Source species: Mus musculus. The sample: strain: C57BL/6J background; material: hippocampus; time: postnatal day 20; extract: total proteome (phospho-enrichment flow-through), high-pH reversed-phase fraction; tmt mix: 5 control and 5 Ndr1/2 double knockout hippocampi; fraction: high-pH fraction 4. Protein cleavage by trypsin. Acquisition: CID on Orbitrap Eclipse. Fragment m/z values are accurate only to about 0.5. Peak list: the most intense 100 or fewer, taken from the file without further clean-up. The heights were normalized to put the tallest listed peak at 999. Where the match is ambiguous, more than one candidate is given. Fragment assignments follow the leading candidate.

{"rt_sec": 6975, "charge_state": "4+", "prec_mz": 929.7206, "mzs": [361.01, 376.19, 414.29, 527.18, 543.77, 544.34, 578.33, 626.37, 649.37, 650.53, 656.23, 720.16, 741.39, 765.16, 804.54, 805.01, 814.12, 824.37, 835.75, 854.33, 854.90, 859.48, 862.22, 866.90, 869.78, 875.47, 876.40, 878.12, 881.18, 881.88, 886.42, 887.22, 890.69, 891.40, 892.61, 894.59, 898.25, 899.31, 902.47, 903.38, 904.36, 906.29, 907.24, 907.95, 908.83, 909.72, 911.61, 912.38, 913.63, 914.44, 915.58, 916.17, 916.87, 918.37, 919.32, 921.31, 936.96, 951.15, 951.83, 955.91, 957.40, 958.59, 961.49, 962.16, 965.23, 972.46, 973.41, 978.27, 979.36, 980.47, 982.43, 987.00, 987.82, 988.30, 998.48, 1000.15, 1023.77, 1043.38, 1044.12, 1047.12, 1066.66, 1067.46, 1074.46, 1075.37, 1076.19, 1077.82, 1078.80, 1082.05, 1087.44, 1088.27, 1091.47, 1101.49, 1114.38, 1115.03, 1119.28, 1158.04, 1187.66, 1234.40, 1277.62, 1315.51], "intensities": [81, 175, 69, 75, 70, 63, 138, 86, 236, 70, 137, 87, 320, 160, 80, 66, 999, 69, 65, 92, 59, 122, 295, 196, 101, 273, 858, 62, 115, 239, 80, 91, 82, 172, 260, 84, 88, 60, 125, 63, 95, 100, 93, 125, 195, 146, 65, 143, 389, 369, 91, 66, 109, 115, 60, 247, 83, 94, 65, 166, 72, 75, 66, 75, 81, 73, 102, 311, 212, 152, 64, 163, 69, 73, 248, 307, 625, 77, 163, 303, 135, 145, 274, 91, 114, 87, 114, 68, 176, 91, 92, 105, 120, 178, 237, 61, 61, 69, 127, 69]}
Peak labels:
376.19 → y(1)
578.33 → y(3)
649.37 → y(4)
650.53 → y(4) M+1
814.12 → b(19) 3+
891.40 → y(7)
907.95 → y(15) 2+
913.63 → b(21) 3+
972.46 → y(16) 2+
978.27 → y(8) or b(15)-H2O 2+
987.00 → b(15) 2+
1043.38 → b(16) 2+
1047.12 → b(26) 3+
1074.46 → b(7)
1075.37 → b(7) M+1
1087.44 → b(17) 2+
1091.47 → y(9)
1277.62 → y(10)
Candidates, best first:
- (+229.16)-LMEVEQDQRITAEEAISHEWISGNAASDK(+229.16) | firm
Formula: C153[13C]8H257N41[15N]2O55S; Error: -0.9 ppm; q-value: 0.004; From protein: CaM kinase-like vesicle-associated protein (Camkv, Q3UHL1); Precursor neutral mass: 3714.853 Da